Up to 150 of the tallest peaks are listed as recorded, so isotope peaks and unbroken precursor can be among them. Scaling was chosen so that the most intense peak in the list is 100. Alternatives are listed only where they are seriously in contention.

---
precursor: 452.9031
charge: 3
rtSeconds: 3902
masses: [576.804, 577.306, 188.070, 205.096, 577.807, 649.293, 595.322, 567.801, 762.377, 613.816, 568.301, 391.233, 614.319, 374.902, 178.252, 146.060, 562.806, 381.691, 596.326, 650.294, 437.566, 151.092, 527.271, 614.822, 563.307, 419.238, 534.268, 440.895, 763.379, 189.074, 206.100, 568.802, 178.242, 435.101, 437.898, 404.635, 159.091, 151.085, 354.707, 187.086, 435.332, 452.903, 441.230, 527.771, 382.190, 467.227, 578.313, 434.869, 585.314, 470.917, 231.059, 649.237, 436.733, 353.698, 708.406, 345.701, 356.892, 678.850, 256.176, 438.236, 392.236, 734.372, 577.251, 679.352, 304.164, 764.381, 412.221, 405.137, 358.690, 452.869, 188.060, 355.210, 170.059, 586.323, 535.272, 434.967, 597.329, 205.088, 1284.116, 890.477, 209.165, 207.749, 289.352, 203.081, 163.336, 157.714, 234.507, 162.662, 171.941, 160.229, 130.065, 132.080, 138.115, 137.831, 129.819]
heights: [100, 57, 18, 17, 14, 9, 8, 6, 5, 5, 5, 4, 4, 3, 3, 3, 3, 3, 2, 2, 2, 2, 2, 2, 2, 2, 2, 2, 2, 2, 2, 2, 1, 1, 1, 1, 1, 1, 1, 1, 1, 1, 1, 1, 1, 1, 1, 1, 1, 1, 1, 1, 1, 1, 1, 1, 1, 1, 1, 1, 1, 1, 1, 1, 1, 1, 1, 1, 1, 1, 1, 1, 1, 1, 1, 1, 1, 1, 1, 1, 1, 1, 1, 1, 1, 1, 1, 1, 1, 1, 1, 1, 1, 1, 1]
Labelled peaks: 576.804 = b9++, 577.306 = b9++ isotope, 205.096 = y1, 577.807 = b9++ 2nd isotope, 649.293 = b5, 595.322 = y4, 567.801 = b9-H2O++, 762.377 = b6, 568.301 = b9-H2O++ isotope, 391.233 = KYV internal, 381.691 = b6++, 596.326 = y4 isotope, 650.294 = b5 isotope, 527.271 = b8++, 419.238 = b3, 534.268 = b4, 763.379 = b6 isotope, 206.100 = y1 isotope, 568.802 = b9-H2O++ 2nd isotope, 159.091 = imm(W), 354.707 = y5++, 187.086 = y1-H2O, 452.903 = p+++, 527.771 = b8++ isotope, 382.190 = b6++ isotope, 467.227 = y3, 578.313 = b9++ 3rd isotope, 231.059 = DD internal, 436.733 = b7-H2O++, 708.406 = y5, 678.850 = p++, 256.176 = b2, 392.236 = KYV internal isotope, 679.352 = p++ isotope, 304.164 = y2, 764.381 = b6 2nd isotope, 412.221 = y6++, 355.210 = y5++ isotope, 535.272 = b4 isotope, 597.329 = y4 2nd isotope, 890.477 = b7
Suggested sequence: RVYDDLKYVW, very high, 99%
Chemical formula: C65H93N15O17
Theoretical neutral mass: 1355.6874 Da
Error: +0.1 ppm
Matched intensity: 78%
Cleavages seen: 8 of 9
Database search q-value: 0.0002
Organism: Homo sapiens
Precursor neutral mass: 1355.687 Da

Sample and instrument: The material is from Homo sapiens. Experimental condition: material: CD34-enriched hematopoietic progenitor cells from mobilized blood; clinical group: benign (no hematological malignancy); extract: HLA class I peptides (W6/32 immunoaffinity); method: nano-LC-MS/MS, Orbitrap Fusion Lumos, CID, positive. Was there a digestion step? No, the peptides were measured without protease treatment. The fragmentation method was CID.